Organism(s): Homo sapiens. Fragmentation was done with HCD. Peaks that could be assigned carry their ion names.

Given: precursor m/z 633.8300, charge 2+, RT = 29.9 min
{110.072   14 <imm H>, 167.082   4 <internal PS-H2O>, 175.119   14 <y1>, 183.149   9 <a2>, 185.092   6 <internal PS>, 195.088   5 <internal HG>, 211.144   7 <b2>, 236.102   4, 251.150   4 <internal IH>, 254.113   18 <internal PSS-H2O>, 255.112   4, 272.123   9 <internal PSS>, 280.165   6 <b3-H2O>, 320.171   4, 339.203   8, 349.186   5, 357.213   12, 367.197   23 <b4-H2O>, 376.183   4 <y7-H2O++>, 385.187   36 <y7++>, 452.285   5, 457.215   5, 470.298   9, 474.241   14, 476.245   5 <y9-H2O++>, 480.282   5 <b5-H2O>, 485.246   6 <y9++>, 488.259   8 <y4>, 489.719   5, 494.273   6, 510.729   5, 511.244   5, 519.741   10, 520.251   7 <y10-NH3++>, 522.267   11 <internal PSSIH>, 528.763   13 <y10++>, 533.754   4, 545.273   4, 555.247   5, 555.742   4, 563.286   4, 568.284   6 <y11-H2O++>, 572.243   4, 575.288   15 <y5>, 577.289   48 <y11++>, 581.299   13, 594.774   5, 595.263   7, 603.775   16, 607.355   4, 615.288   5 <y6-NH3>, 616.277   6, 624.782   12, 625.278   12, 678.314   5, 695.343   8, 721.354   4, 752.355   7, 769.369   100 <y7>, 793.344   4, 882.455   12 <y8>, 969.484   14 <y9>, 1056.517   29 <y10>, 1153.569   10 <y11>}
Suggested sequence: IPSSIHGSANQR, probability 0.99
PTMs: none
Calculated mass: 1265.6476 Da
Precursor mass error: -1.7 ppm
Share of listed intensity explained: 66%
Protein: V-set and transmembrane domain-containing protein 2A (VSTM2A, Q8TAG5)
Position in protein: 180-191
Protein's organism: Homo sapiens